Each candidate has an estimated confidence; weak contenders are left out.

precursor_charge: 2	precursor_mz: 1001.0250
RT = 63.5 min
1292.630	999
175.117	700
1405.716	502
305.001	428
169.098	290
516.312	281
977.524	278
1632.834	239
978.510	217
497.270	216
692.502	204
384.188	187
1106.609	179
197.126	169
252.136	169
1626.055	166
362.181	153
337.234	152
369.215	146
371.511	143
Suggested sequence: VPATNLLGEEGSGFAIAQAR - strong
Mods: none
Formula: C87H141N25O29
Share of listed intensity explained: 60%
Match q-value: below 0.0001
Source protein: Probable acyl-CoA dehydrogenase FadE2 (fadE2, P96831)
Residues: 234-253
Observed mass: 2000.035 Da
Fragment assignments:
- PA internal, 169.098
- y1, 175.117
- b2, 197.126
- b4, 369.215
- PATN internal, 384.188
- y10, 977.524
- y13, 1292.630
- y14, 1405.716
- y16, 1632.834

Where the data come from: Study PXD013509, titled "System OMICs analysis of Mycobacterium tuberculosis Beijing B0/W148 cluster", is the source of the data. organism=Mycobacterium tuberculosis. Cells grown statically in Middlebrook 7H9 with OADC, bead-beating lysis, SDS/DTT, 1D SDS-PAGE, in-gel trypsin digestion (fractionated or total load), C18 cleanup; nano-LC C18 with Q Exactive HF, data-dependent top-25 HCD. The enzyme used for digestion was trypsin.